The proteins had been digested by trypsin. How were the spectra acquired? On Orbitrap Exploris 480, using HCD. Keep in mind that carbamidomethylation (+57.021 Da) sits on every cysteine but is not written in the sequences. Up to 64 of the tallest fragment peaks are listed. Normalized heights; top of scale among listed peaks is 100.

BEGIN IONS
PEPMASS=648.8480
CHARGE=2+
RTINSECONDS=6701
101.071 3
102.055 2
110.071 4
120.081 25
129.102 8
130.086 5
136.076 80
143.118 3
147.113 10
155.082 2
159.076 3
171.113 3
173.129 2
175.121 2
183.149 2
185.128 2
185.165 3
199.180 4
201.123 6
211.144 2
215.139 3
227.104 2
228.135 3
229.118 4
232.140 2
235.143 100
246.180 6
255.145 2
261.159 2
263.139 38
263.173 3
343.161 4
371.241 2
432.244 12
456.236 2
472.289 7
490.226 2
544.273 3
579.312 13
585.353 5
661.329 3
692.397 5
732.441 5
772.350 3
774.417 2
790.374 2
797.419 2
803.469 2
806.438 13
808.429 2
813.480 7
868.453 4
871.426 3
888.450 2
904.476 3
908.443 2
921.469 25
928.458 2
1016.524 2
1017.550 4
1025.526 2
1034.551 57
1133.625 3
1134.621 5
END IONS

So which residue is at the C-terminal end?
Lysine, symbol K.

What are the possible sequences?
YVLDNLFGEVK, 0.99

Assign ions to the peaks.
102.055: E immonium | 120.081: F immonium | 129.102: y1-H2O | 130.086: y1-NH3 | 136.076: Y immonium | 147.113: y1 | 201.123: internal LD-CO | 228.135: internal NL | 229.118: internal LD | 235.143: a2 | 246.180: y2 | 261.159: internal LF | 263.139: b2 | 343.161: internal LDN | 432.244: y4 | 490.226: internal DNLF | 579.312: y5 | 692.397: y6 | 806.438: y7 | 921.469: y8 | 1034.551: y9 | 1133.625: y10 | 1134.621: y10 iso1